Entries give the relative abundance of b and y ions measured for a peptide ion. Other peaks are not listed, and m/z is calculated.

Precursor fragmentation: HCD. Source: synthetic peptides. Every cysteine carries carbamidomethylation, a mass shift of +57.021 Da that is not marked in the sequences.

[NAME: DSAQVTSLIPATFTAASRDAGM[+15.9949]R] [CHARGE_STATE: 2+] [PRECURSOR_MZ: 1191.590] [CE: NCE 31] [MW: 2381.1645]
pico 175.1190 intens. 512 <y(1)+>; pico 274.1034 intens. 131 <b(3)+>; pico 402.1619 intens. 461 <b(4)+>; pico 450.2129 intens. 1000 <y(4)+>
pico 501.2303 intens. 496 <b(5)+>; pico 602.2780 intens. 255 <b(6)+>; pico 689.3101 intens. 164 <b(7)+>; pico 734.3541 intens. 143 <y(14)++>
pico 790.8961 intens. 112 <y(15)++>; pico 802.3941 intens. 281 <b(8)+>; pico 915.4782 intens. 328 <b(9)+>; pico 1467.7009 intens. 183 <y(14)+>
pico 1932.9662 intens. 192 <b(19)+>

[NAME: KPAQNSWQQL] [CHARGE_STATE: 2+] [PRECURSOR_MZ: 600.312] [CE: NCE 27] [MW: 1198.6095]
pico 132.1019 intens. 73 <y(1)+>; pico 226.1550 intens. 94 <b(2)+>; pico 260.1605 intens. 412 <y(2)+>; pico 297.1921 intens. 48 <b(3)+>
pico 313.6665 intens. 17 <b(6)++>; pico 388.2191 intens. 74 <y(3)+>; pico 406.7061 intens. 135 <b(7)++>; pico 425.2507 intens. 71 <b(4)+>
pico 470.7354 intens. 334 <b(8)++>; pico 534.7647 intens. 330 <b(9)++>; pico 539.2936 intens. 91 <b(5)+>; pico 574.2984 intens. 39 <y(4)+>
pico 626.3256 intens. 277 <b(6)+>; pico 661.3304 intens. 8 <y(5)+>; pico 775.3734 intens. 6 <y(6)+>; pico 812.4050 intens. 715 <b(7)+>
pico 940.4636 intens. 1000 <b(8)+>; pico 974.4690 intens. 9 <y(8)+>; pico 1068.5221 intens. 88 <b(9)+>; pico 1071.5217 intens. 8 <y(9)+>

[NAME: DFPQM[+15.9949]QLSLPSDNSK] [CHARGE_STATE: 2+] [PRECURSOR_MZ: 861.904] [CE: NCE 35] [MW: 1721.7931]
pico 147.1128 intens. 71 <y(1)+>; pico 234.1448 intens. 82 <y(2)+>; pico 263.1026 intens. 35 <b(2)+>; pico 348.1878 intens. 141 <y(3)+>
pico 360.1554 intens. 17 <b(3)+>; pico 463.2147 intens. 81 <y(4)+>; pico 488.2140 intens. 13 <b(4)+>; pico 550.2467 intens. 77 <y(5)+>
pico 635.2494 intens. 11 <b(5)+>; pico 647.2995 intens. 1000 <y(6)+>; pico 682.3297 intens. 18 <y(12)++>; pico 730.8561 intens. 122 <y(13)++>
pico 760.3835 intens. 153 <y(7)+>; pico 847.4156 intens. 246 <y(8)+>; pico 876.3920 intens. 8 <b(7)+>; pico 960.4996 intens. 105 <y(9)+>
pico 1088.5582 intens. 45 <y(10)+>; pico 1235.5936 intens. 46 <y(11)+>

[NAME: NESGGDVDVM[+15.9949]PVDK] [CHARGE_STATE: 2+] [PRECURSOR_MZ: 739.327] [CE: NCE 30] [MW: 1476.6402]
pico 147.1128 intens. 178 <y(1)+>; pico 244.0928 intens. 966 <b(2)+>; pico 262.1397 intens. 210 <y(2)+>; pico 331.1248 intens. 197 <b(3)+>
pico 458.2609 intens. 1000 <y(4)+>; pico 560.1947 intens. 73 <b(6)+>; pico 605.2963 intens. 315 <y(5)+>; pico 704.3647 intens. 244 <y(6)+>
pico 819.3917 intens. 469 <y(7)+>; pico 918.4601 intens. 226 <y(8)+>; pico 1033.4871 intens. 138 <y(9)+>; pico 1090.5085 intens. 223 <y(10)+>
pico 1147.5299 intens. 385 <y(11)+>; pico 1234.5620 intens. 579 <y(12)+>

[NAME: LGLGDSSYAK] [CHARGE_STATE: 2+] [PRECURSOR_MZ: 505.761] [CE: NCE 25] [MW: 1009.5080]
pico 147.1128 intens. 189 <y(1)+>; pico 171.1128 intens. 386 <b(2)+>; pico 218.1499 intens. 55 <y(2)+>; pico 284.1969 intens. 133 <b(3)+>
pico 341.2183 intens. 35 <b(4)+>; pico 381.2133 intens. 21 <y(3)+>; pico 420.7085 intens. 471 <y(8)++>; pico 449.2193 intens. 65 <y(9)++>
pico 456.2453 intens. 61 <b(5)+>; pico 468.2453 intens. 64 <y(4)+>; pico 555.2773 intens. 164 <y(5)+>; pico 670.3043 intens. 198 <y(6)+>
pico 727.3257 intens. 1000 <y(7)+>; pico 840.4098 intens. 365 <y(8)+>; pico 897.4312 intens. 721 <y(9)+>

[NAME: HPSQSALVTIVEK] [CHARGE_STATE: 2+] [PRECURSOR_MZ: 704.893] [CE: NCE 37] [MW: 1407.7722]
pico 147.1128 intens. 180 <y(1)+>; pico 235.1190 intens. 1000 <b(2)+>; pico 276.1554 intens. 184 <y(2)+>; pico 304.6430 intens. 20 <b(6)++>
pico 322.1510 intens. 11 <b(3)+>; pico 361.1850 intens. 42 <b(7)++>; pico 375.2238 intens. 184 <y(3)+>; pico 410.7192 intens. 37 <b(8)++>
pico 450.2096 intens. 10 <b(4)+>; pico 461.2431 intens. 81 <b(9)++>; pico 488.3079 intens. 64 <y(4)+>; pico 537.2416 intens. 11 <b(5)+>
pico 589.3555 intens. 145 <y(5)+>; pico 608.2787 intens. 94 <b(6)+>; pico 636.3639 intens. 24 <y(12)++>; pico 688.4240 intens. 51 <y(6)+>
pico 721.3628 intens. 183 <b(7)+>; pico 801.5081 intens. 42 <y(7)+>; pico 820.4312 intens. 112 <b(8)+>; pico 872.5452 intens. 33 <y(8)+>
pico 921.4789 intens. 127 <b(9)+>; pico 959.5771 intens. 64 <y(9)+>; pico 1034.5629 intens. 77 <b(10)+>; pico 1087.6357 intens. 42 <y(10)+>
pico 1133.6313 intens. 26 <b(11)+>; pico 1174.6677 intens. 76 <y(11)+>; pico 1262.6740 intens. 20 <b(12)+>; pico 1271.7206 intens. 39 <y(12)+>

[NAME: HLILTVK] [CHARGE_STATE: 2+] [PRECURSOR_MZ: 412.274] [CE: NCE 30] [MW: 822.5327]
pico 147.1128 intens. 775 <y(1)+>; pico 246.1812 intens. 263 <y(2)+>; pico 251.1503 intens. 1000 <b(2)+>; pico 289.6867 intens. 10 <b(5)++>
pico 347.2289 intens. 267 <y(3)+>; pico 364.2343 intens. 405 <b(3)+>; pico 460.3130 intens. 145 <y(4)+>; pico 477.3184 intens. 319 <b(4)+>
pico 573.3970 intens. 500 <y(5)+>; pico 578.3661 intens. 271 <b(5)+>; pico 677.4344 intens. 35 <b(6)+>; pico 686.4811 intens. 396 <y(6)+>